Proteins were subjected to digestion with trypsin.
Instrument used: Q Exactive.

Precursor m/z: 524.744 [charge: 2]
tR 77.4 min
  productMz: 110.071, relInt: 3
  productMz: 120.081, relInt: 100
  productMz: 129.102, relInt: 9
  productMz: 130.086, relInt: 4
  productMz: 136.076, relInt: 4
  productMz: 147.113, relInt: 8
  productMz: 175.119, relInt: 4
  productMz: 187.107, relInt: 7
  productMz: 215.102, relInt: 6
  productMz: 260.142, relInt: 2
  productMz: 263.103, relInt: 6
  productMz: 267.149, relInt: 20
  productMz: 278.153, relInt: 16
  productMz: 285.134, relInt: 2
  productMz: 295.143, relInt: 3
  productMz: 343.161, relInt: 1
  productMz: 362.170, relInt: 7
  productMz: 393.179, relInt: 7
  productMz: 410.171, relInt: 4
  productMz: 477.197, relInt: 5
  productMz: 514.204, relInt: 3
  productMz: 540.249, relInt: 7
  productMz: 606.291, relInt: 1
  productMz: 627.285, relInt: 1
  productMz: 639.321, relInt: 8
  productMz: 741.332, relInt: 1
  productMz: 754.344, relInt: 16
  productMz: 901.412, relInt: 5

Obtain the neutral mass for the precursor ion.
It comes to 1047.473 Da, via (m/z − 1.00728) × 2.

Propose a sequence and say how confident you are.
FFDVFDMK, 0.99

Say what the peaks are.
{"120.081": "F immonium", "129.102": "y1-H2O", "130.086": "y1-NH3", "147.113": "y1", "187.107": "DV-CO internal", "215.102": "DV internal", "260.142": "y2-H2O", "263.103": "FD internal", "267.149": "a2", "278.153": "y2", "295.143": "b2", "362.170": "FDV internal", "393.179": "y3", "410.171": "b3", "477.197": "DVFD internal", "540.249": "y4", "639.321": "y5", "754.344": "y6", "901.412": "y7"}

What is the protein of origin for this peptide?
oligopeptidase A (412154, A0A7M7TFB1), residues 442 to 449.

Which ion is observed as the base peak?
m/z 120.081 corresponds to F immonium, i.e. the immonium ion of phenylalanine.